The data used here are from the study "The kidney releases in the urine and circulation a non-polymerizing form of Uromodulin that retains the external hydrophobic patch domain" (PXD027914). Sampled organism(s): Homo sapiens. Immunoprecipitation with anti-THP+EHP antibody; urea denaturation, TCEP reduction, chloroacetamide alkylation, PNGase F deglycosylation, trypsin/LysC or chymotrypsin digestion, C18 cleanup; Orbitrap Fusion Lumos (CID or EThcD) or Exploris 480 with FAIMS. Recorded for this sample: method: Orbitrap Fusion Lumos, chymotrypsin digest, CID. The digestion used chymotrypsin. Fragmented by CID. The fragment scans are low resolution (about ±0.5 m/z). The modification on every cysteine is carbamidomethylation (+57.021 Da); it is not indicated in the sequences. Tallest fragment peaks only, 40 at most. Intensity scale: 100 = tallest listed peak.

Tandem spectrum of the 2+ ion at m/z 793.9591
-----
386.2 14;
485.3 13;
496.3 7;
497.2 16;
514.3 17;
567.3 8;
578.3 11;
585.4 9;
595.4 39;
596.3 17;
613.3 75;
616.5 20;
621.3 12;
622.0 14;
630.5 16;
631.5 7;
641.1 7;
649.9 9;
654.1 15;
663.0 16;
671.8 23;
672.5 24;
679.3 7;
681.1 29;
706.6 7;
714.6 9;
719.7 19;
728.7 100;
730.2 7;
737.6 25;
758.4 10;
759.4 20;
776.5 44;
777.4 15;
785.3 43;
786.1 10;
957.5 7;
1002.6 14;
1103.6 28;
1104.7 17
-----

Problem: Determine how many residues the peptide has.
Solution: Peptide length = 13 residues.

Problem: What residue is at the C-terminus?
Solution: It is leucine or isoleucine (L/I).

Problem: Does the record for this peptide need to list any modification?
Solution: No modifications to list.

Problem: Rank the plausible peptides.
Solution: LIEKTNEERKTLL
Est. probability: 99%

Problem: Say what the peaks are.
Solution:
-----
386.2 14 unassigned;
485.3 13 unassigned;
496.3 7 unassigned;
497.2 16 unassigned;
514.3 17 unassigned;
567.3 8 b5-H2O;
578.3 11 unassigned;
585.4 9 b5;
595.4 39 unassigned;
596.3 17 unassigned;
613.3 75 y5-NH3;
616.5 20 y10++;
621.3 12 unassigned;
622.0 14 unassigned;
630.5 16 y5;
631.5 7 y5 isotope;
641.1 7 unassigned;
649.9 9 unassigned;
654.1 15 unassigned;
663.0 16 unassigned;
671.8 23 unassigned;
672.5 24 unassigned;
679.3 7 unassigned;
681.1 29 y11++;
706.6 7 unassigned;
714.6 9 unassigned;
719.7 19 unassigned;
728.7 100 b12++ or y12-H2O++;
730.2 7 unassigned;
737.6 25 y12++;
758.4 10 unassigned;
759.4 20 y6;
776.5 44 unassigned;
777.4 15 unassigned;
785.3 43 precursor-H2O++;
786.1 10 unassigned;
957.5 7 b8;
1002.6 14 y8;
1103.6 28 y9;
1104.7 17 y9 isotope
-----

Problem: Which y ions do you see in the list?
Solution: y5, y6, y8, y9, y10, y11 and y12.

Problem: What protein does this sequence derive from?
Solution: Clusterin (CLU, P10909), residues 59 to 71.

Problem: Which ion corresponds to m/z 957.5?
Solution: You are looking at b8 at m/z 957.5, which corresponds to the first 8 residues (LIEKTNEE), charge 1+.